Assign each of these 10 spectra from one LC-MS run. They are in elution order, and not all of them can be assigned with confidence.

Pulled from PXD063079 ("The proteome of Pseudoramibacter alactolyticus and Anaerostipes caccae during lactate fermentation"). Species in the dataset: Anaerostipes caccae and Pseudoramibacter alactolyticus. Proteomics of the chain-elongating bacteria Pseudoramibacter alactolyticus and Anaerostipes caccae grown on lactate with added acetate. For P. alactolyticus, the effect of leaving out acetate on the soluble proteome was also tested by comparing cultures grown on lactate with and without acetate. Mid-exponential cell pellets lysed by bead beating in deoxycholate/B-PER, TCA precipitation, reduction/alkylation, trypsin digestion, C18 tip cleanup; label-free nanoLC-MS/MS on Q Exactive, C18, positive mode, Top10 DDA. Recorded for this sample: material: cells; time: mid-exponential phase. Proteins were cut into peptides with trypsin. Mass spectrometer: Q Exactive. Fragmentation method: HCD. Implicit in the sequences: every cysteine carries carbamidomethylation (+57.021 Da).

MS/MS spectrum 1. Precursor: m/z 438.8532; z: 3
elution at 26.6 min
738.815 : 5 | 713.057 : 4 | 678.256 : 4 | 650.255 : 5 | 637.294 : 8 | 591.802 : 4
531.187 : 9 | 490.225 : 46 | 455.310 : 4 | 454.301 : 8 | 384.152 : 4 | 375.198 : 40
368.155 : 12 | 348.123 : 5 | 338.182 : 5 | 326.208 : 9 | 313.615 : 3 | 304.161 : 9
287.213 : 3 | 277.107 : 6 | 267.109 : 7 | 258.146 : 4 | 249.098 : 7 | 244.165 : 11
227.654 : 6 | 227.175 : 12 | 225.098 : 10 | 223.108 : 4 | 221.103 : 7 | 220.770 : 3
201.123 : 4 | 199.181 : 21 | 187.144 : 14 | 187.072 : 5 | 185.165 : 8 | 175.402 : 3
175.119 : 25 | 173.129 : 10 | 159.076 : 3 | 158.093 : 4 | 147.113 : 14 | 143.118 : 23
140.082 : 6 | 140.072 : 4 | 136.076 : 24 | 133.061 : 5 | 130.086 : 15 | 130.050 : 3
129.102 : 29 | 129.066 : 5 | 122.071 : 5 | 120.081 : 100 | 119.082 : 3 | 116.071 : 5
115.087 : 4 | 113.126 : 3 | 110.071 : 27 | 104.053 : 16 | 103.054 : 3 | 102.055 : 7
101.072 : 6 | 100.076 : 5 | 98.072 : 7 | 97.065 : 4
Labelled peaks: 102.055 immonium E | 104.053 immonium M | 110.071 immonium H | 120.081 immonium F | 158.093 y(1)-NH3 | 159.076 int. DA-CO | 175.119 y(1) | 187.072 int. DA | 304.161 y(2) | 375.198 y(3) | 384.152 b(3) | 490.225 y(4) | 531.187 b(4) | 637.294 y(5) | 650.255 a(5) | 678.256 b(5)
Candidate: TEH(ox)M(ox)FFDAER
Certainty: 0.70
Measured neutral mass: 1313.538 Da

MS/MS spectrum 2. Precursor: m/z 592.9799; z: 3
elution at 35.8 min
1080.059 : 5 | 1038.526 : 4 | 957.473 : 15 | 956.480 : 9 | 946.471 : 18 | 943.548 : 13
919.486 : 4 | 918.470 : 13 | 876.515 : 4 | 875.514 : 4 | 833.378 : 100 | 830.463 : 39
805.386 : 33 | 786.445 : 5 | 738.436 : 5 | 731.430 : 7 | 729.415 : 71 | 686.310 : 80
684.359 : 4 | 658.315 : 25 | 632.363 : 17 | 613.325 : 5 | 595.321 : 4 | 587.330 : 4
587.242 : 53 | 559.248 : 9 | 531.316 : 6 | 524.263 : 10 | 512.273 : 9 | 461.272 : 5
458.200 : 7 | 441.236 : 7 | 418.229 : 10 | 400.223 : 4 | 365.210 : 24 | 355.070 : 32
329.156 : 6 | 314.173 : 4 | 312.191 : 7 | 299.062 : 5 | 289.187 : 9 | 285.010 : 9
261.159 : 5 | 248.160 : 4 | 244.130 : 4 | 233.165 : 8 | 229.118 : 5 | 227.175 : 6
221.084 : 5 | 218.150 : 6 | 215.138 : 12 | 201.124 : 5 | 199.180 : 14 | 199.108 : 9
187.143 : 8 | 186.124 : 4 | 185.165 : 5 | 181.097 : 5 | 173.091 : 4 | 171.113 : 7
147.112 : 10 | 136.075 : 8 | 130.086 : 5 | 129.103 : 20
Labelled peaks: 129.103 y(1)-H2O | 130.086 y(1)-NH3 | 147.112 y(1) | 171.113 int. TP-CO | 181.097 int. TP-H2O | 187.143 int. IT-CO | 199.108 int. TP | 201.124 y(2)-NH3 | 215.138 int. IT | 218.150 y(2) | 229.118 int. EV | 233.165 int. FI-CO | 261.159 int. FI | 289.187 y(3) | 312.191 int. ITP | 314.173 int. LEA | 329.156 b(3) | 365.210 y(7)(2+) | 400.223 y(4)-H2O | 418.229 y(4) | 441.236 int. PTLE | 458.200 b(4) | 461.272 int. VFIT | 512.273 int. PTLEA | 524.263 b(9)(2+) | 531.316 y(5) | 559.248 a(5) | 587.242 b(5) | 632.363 y(6) | 658.315 a(6) | 686.310 b(6) | 729.415 y(7) | 805.386 a(7) | 830.463 y(8) | 833.378 b(7) | 918.470 a(8) | 943.548 y(9) | 946.471 b(8)
Candidate: RGDEEVFITPTLEAAK as its M+1 isotope
Certainty: 0.99
Measured neutral mass: 1775.918 Da (M+1 peak)

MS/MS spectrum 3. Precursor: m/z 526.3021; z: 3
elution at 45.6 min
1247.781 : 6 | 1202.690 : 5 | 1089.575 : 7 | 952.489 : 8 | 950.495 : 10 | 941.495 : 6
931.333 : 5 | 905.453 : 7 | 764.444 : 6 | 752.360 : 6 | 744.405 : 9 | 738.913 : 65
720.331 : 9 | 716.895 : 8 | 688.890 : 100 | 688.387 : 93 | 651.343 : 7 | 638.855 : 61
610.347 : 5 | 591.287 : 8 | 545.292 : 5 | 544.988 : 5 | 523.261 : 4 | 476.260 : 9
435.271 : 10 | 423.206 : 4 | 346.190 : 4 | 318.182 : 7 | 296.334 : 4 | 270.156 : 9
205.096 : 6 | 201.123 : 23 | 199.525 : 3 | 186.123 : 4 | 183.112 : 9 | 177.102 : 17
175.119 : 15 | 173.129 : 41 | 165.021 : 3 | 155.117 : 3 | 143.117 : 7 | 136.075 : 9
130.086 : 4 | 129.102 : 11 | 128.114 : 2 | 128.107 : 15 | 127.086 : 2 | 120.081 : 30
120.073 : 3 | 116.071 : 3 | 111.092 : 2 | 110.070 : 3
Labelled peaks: 120.081 immonium F | 173.129 a(2) | 175.119 y(1) | 183.112 b(2)-H2O | 201.123 b(2) | 435.271 y(3) | 545.292 y(9)-NH3(2+) | 610.347 y(10)(2+) | 638.855 y(11)(2+) | 651.343 y(5) | 688.387 y(12)(2+) | 688.890 y(12)(2+)+i | 738.913 y(13)(2+) | 950.495 y(8) | 1089.575 y(9)-NH3
Candidate: VTVGIRGELSEFIR as its M+1 isotope
Certainty: 0.99
Measured neutral mass: 1575.884 Da (M+1 peak)

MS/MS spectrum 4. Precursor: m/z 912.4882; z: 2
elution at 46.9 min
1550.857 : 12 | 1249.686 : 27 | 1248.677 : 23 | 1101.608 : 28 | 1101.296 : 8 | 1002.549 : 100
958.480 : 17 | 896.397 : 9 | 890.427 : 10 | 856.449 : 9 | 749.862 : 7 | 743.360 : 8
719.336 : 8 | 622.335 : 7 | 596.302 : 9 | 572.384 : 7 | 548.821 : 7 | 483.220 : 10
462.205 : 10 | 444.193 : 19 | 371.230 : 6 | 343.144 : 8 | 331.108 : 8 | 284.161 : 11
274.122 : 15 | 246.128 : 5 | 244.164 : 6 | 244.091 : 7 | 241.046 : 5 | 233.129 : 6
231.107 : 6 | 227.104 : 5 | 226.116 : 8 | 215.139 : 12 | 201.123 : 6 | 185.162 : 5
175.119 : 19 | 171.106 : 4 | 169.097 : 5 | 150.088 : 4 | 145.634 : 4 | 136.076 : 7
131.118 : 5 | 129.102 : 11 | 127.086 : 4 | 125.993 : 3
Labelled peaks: 129.102 y(1)-H2O | 215.139 int. TL | 246.128 a(2) | 274.122 b(2) | 284.161 int. VPS | 343.144 b(3)-H2O | 371.230 y(3)-H2O | 444.193 b(4)-H2O | 462.205 b(4) | 1002.549 y(9) | 1101.608 y(10) | 1248.677 y(11) | 1249.686 y(11)+i
Candidate: ICSTLFVPSNTTIELK as its M+1 isotope
Certainty: 0.90
Measured neutral mass: 1822.962 Da (M+1 peak)

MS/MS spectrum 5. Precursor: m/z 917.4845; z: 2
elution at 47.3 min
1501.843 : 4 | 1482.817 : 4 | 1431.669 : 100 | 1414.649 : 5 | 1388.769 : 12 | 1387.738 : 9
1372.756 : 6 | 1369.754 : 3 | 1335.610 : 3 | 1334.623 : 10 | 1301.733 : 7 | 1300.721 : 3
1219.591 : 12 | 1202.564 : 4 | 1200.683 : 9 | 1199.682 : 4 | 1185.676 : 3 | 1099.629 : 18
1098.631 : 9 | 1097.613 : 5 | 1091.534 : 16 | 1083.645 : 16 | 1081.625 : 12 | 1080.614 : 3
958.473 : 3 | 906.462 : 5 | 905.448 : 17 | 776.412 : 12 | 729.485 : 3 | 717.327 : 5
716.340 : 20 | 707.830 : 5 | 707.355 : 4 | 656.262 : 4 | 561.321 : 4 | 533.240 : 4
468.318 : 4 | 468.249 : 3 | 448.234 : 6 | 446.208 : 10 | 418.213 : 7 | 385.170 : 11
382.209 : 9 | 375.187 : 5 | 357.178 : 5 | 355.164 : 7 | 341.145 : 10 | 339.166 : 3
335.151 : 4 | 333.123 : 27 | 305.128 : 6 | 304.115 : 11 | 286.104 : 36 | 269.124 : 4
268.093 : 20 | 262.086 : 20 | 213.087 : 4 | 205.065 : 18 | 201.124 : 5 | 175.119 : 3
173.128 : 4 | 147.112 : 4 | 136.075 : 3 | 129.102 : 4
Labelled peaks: 129.102 y(1)-H2O | 147.112 y(1) | 205.065 b(2) | 262.086 b(3) | 269.124 b(4)-CH4SO | 305.128 a(4) | 333.123 b(4) | 357.178 int. TP(ox)AA | 382.209 b(5)-CH4SO | 418.213 a(5) | 446.208 b(5) | 533.240 b(6) | 717.327 b(8)-H2O | 729.485 y(7) | 1081.625 y(11)-H2O | 1099.629 y(11) | 1200.683 y(12) | 1301.733 y(13) | 1388.769 y(14) | 1501.843 y(15)
Candidate: M(ox)GGALSTTP(ox)AADLGSIVIK
Certainty: 0.70
Measured neutral mass: 1832.954 Da

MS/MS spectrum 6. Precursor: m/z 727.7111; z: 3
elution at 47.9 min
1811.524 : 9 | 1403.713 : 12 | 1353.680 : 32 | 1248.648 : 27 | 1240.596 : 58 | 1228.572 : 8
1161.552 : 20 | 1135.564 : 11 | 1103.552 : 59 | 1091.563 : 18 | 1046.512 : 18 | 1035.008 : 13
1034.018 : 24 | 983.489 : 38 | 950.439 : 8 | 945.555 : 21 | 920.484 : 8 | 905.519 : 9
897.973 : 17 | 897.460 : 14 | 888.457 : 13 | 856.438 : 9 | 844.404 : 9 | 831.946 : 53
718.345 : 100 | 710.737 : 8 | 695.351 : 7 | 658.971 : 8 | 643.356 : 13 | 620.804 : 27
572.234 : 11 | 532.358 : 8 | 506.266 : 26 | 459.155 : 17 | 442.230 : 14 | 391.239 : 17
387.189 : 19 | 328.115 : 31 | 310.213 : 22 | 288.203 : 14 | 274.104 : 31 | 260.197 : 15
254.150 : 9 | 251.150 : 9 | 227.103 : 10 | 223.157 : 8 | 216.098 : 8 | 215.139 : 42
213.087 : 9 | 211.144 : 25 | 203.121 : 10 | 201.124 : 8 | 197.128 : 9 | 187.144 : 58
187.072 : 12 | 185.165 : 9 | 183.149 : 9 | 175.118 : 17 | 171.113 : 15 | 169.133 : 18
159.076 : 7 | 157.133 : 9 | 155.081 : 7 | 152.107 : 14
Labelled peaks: 159.076 int. TG | 171.113 int. GI | 183.149 int. PL-CO | 187.144 a(2) | 197.128 b(2)-H2O | 211.144 int. PL | 213.087 int. PD | 215.139 b(2) | 216.098 int. GGT | 223.157 int. LH-CO | 251.150 int. LH | 254.150 b(3)-H2O | 260.197 y(2) | 274.104 int. TGD | 310.213 int. PLV | 328.115 int. PDD | 387.189 b(4) | 391.239 y(3) | 459.155 int. PDDM | 506.266 y(4) | 620.804 y(12)(2+) | 718.345 y(6) | 831.946 y(16)(2+) | 888.457 y(8) | 897.460 y(17)(2+) | 983.489 y(19)(2+) | 1034.018 y(20)(2+) | 1046.512 y(10) | 1103.552 y(11) | 1240.596 y(12) | 1353.680 y(13)
Candidate: LTGDMPLVLHGGTGIPDDMIK as its M+1 isotope
Certainty: 0.99
Measured neutral mass: 2180.111 Da (M+1 peak)

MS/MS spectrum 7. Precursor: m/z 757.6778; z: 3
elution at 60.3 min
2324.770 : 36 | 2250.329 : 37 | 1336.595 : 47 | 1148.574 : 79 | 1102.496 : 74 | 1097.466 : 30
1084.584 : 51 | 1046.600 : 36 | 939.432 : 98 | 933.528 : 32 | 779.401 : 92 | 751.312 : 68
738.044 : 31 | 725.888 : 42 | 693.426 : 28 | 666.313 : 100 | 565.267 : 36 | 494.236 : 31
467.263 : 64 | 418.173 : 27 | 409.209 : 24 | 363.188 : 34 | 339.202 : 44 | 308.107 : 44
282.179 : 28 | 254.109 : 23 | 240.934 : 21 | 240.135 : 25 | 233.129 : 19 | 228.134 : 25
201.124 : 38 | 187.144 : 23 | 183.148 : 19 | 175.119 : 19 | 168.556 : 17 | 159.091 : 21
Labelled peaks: 228.134 int. GGI | 308.107 b(2) | 363.188 y(3) | 565.267 y(5) | 666.313 y(6) | 751.312 b(7) | 779.401 y(7) | 939.432 y(8) | 1102.496 y(9) | 1336.595 y(11)
Candidate: CFITN(deam)GGIASFYCITAMTDK
Certainty: 0.90
Measured neutral mass: 2270.012 Da

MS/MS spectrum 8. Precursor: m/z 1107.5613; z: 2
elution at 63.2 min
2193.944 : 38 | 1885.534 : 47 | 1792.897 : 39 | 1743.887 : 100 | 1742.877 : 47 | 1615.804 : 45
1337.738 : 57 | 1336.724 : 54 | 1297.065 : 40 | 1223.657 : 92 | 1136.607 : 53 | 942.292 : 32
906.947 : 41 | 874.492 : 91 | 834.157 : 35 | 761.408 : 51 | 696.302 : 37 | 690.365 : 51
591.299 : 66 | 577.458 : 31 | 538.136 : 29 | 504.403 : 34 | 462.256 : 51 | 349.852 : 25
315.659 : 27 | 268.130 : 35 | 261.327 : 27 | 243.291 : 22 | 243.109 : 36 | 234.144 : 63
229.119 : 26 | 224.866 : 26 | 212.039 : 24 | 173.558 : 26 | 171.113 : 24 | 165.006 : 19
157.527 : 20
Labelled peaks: 171.113 int. AV | 229.119 b(2) | 234.144 y(2) | 243.109 int. GGQ | 268.130 b(3)-H2O | 462.256 y(4) | 591.299 y(5) | 690.365 y(6) | 696.302 b(8)-H2O | 761.408 y(7) | 874.492 y(8) | 1136.607 y(10) | 1223.657 y(11) | 1336.724 y(12) | 1337.738 y(12)+i | 1742.877 y(16) | 1743.887 y(16)+i
Candidate: EVGGQGADYLSYVLAVEEVSK as its M+1 isotope
Certainty: 0.99
Measured neutral mass: 2213.108 Da (M+1 peak)

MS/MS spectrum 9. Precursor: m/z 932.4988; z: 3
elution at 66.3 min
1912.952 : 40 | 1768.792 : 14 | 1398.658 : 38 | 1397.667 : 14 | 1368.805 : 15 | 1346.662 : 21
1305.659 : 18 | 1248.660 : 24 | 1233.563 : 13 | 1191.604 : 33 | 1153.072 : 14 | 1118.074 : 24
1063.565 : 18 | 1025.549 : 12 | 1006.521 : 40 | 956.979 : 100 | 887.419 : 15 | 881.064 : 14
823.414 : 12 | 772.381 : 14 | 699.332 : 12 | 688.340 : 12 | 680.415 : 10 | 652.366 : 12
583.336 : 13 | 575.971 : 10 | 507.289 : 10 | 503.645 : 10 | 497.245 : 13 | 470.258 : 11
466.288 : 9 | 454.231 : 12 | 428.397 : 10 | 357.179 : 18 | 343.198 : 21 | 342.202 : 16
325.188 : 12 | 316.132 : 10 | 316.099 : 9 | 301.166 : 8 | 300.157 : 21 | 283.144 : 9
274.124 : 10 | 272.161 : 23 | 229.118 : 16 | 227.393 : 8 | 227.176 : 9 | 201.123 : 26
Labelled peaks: 201.123 b(2) | 272.161 b(3) | 300.157 int. IGE | 325.188 b(4)-H2O | 342.202 int. DLL | 343.198 b(4) | 357.179 int. AAVD | 454.231 int. PGIGE | 652.366 b(7)-H2O | 823.414 y(15)(2+) | 887.419 y(7)-NH3 | 956.979 y(18)(2+) | 1006.521 y(19)(2+) | 1233.563 y(11) | 1346.662 y(12) | 1912.952 y(18)
Candidate: TVAAVDLLVPGIGEIIGGSQREDDLEK as its M+1 isotope
Certainty: 0.90
Measured neutral mass: 2794.475 Da (M+1 peak)

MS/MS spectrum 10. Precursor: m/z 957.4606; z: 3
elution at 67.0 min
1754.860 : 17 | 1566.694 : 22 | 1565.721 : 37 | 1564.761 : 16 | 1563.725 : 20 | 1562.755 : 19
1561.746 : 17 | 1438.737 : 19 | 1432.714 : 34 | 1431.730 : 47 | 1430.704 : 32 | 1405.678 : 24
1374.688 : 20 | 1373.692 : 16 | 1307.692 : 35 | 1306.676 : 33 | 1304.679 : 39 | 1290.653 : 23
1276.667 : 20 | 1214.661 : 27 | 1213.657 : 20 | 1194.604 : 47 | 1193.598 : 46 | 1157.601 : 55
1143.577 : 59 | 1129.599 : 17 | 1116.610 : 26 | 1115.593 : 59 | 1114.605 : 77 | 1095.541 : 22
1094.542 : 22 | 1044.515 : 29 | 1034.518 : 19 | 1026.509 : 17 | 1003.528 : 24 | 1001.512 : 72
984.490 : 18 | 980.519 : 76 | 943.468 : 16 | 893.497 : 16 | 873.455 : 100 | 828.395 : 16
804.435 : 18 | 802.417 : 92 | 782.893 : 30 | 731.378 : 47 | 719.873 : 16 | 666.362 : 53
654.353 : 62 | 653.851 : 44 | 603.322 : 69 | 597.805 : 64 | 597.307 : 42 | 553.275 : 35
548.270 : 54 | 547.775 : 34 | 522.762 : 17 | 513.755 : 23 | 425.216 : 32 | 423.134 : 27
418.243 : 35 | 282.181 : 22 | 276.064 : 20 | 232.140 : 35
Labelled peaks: 423.134 int. FCD | 425.216 y(3) | 513.755 b(9)-H2O(2+) | 522.762 b(9)(2+) | 553.275 y(4) | 666.362 y(5) | 943.468 b(8) | 980.519 y(8) | 1026.509 b(9)-H2O | 1044.515 b(9) | 1143.577 y(9) | 1157.601 b(10) | 1290.653 y(10) | 1304.679 b(11) | 1405.678 y(11) | 1565.721 y(12)
Candidate: LCVRPTSETLFCDFYSNIIQSYR as its M+1 isotope
Certainty: 0.99
Measured neutral mass: 2869.360 Da (M+1 peak)